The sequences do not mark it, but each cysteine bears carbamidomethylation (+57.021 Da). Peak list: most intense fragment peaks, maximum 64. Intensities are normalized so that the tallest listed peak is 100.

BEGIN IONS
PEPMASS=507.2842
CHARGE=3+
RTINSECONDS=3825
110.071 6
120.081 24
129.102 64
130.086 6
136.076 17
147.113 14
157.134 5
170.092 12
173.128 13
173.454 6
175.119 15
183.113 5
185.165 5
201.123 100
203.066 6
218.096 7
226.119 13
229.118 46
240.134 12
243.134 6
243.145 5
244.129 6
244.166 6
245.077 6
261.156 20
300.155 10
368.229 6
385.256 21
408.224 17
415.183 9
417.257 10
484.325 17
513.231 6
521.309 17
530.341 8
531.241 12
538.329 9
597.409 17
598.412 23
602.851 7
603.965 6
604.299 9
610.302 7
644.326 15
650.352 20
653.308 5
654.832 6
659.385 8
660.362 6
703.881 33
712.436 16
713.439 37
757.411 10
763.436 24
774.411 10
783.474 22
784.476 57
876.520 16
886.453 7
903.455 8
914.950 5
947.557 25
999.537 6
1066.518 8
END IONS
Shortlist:
1. ISDEKAILELFNK [99%]
Modifications: none
Chemical formula: C69H114N16O22
Calculated mass: 1518.8294 Da
Matched intensity: 49%
Backbone bonds with an ion: 12 of 12
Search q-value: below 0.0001
Neutral mass: 1518.831 Da
Fragment annotation:
120.081: imm(F)
129.102: y1-H2O
130.086: y1-NH3
147.113: y1
173.128: a2
183.113: b2-H2O
201.123: b2
203.066: SD internal
243.134: LE internal
243.145: y2-H2O
244.129: y2-NH3
245.077: DE internal
261.156: y2
408.224: y3
521.309: y4
538.329: y9²⁺
602.851: y10²⁺
644.326: b6
650.352: y5
660.362: y11²⁺
703.881: y12²⁺
757.411: b7
763.436: y6
876.520: y7
947.557: y8
999.537: b9

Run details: The study covers Sulfurospirillum multivorans and Sulfurospirillum cavolei NBRC 109482. The protein sample was treated with trypsin for digestion. The peptide ions were fragmented by HCD; the mass spectrometer was Orbitrap Fusion.